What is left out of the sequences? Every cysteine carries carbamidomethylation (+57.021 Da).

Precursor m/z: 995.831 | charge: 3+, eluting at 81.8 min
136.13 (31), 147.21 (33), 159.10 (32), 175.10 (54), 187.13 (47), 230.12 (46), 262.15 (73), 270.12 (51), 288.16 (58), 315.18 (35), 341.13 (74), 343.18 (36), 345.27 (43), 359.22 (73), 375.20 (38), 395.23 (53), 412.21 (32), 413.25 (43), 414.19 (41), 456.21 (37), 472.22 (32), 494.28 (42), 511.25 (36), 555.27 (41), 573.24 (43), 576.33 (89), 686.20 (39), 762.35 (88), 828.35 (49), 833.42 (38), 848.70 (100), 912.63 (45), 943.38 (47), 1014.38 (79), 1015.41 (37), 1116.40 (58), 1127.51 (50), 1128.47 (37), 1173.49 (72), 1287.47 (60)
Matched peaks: 136.13 imm(Y), 175.10 y1, 230.12 b2, 270.12 y2-H2O, 288.16 y2, 315.18 a3, 343.18 b3, 359.22 y3, 412.21 b4-H2O, 472.22 y8++, 511.25 b5-H2O, 828.35 y7, 848.70 y16++, 912.63 y18++, 943.38 y8, 1014.38 y9, 1015.41 y9 isotope, 1127.51 y10, 1128.47 y10 isotope
Candidate: QTLSVINDQYGAPTGAELLADCTAHAIR 90%
Bonds covered: 11 of 27
Observed mass: 2984.471 Da
Order taken from the database: Q1-T2, S4-Y10, G11-A12, P13-L18, C22-H25

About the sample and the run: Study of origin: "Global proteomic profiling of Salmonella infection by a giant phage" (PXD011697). The origin of the sample is Salmonella phage SPN3US. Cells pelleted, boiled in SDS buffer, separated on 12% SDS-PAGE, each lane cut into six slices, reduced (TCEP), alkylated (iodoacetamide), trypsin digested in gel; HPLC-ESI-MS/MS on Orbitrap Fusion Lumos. The sample: material: cells; medium: M9CA medium with glucose. Peptides were produced with trypsin as the protease. Spectra from Orbitrap Fusion Lumos. Fragment masses are of low resolution, good to about 0.5 m/z.